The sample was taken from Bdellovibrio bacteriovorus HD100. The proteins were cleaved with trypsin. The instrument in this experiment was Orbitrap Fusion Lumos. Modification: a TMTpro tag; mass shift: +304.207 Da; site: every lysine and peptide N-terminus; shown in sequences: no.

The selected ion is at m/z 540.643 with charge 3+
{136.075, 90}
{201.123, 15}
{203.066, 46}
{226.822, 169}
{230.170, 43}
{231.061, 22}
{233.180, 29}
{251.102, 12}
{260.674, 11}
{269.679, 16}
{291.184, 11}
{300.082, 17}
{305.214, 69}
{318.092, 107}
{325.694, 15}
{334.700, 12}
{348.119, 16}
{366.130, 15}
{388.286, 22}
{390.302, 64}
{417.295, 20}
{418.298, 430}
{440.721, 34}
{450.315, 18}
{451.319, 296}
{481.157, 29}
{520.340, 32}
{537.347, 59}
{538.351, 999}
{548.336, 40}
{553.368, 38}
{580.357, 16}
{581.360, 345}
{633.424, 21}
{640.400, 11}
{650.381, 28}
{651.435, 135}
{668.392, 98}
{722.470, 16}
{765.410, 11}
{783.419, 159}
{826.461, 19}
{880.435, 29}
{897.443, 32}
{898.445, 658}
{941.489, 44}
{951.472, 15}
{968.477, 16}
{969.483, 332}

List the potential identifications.
LYSDDALSK
Conf.: 99%

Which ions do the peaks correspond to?
| m/z | ion |
|---|---|
| 538.351 | y2 |
| 898.445 | b5 |
| 418.298 | b1 |
| 581.360 | b2 |
| 969.483 | b6 |
| 451.319 | y1 |
| 783.419 | b4 |
| 651.435 | y3 |
| 318.092 | internal SDD |
| 668.392 | b3 |
| 136.075 | imm. Y |
| 305.214 | intact tag |
| 390.302 | a1 |
| 203.066 | internal SD |
| 941.489 | a6 |
| 553.368 | a2 |
| 520.340 | y2-H2O |
| 481.157 | internal YSDD |
| 880.435 | b5-H2O |
| 650.381 | b3-H2O |
| 231.061 | internal DD |
| 633.424 | y3-H2O |
| 300.082 | internal SDD-H2O |
| 722.470 | y4 |
| 348.119 | internal YSD-H2O |
| 269.679 | y2++ |
| 951.472 | b6-H2O |
| 366.130 | internal YSD |
| 201.123 | internal LS |
| 251.102 | internal YS |
| 260.674 | y2-H2O++ |
| 765.410 | b4-H2O |
| 640.400 | a3 |

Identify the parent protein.
peptidylprolyl isomerase (ppiD, Q6MRQ5), residues 168 to 176.